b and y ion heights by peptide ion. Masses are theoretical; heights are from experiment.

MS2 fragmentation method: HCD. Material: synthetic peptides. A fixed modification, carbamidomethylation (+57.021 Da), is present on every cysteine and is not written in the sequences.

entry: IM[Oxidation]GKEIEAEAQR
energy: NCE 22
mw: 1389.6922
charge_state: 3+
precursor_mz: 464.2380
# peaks
639.31|100 "y11++"
565.79|65 "y10++"
574.29|48 "y5"
374.21|30 "y3"
503.26|30 "y4"
409.21|22 "b7++"
575.29|17 "b5"
703.34|17 "y6"
261.13|13 "b2"
444.73|13 "b8++"
287.65|9 "y5++"
509.25|9 "b9++"
688.37|9 "b6"
817.41|9 "b7"
303.18|4 "y2"
344.69|4 "b6++"

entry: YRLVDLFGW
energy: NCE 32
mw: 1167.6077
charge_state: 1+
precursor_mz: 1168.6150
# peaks
647.35|100 "b5"
320.17|9 "b2"
532.32|8 "b4"
760.44|8 "b6"
964.53|7 "b8"
907.50|6 "b7"
433.26|4 "b3"

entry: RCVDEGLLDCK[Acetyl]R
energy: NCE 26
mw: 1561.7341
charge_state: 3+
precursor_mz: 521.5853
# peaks
620.28|100 "y4"
717.30|85 "b6"
830.38|82 "b7"
733.37|59 "y5"
367.19|28 "y5++"
505.26|27 "y3"
531.23|10 "b4"
310.64|6 "y4++"
660.28|6 "b5"
359.15|5 "b6++"
943.47|5 "b8"
175.12|4 "y1"
330.64|4 "b5++"
345.22|4 "y2"
415.69|4 "b7++"
416.21|3 "b3"
253.13|2 "y3++"
423.73|2 "y6++"
846.45|2 "y6"
903.47|2 "y7"
1058.49|2 "b9"

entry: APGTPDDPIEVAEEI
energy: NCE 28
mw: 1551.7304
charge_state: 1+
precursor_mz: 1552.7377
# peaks
1092.52|100 "b11"
654.27|88 "b7"
899.47|85 "y8"
1226.58|60 "y11"
993.45|54 "b10"
864.41|53 "b9"
1163.56|45 "b12"
1292.60|44 "b13"
1421.64|40 "b14"
327.17|25 "b4"
1384.65|23 "y13"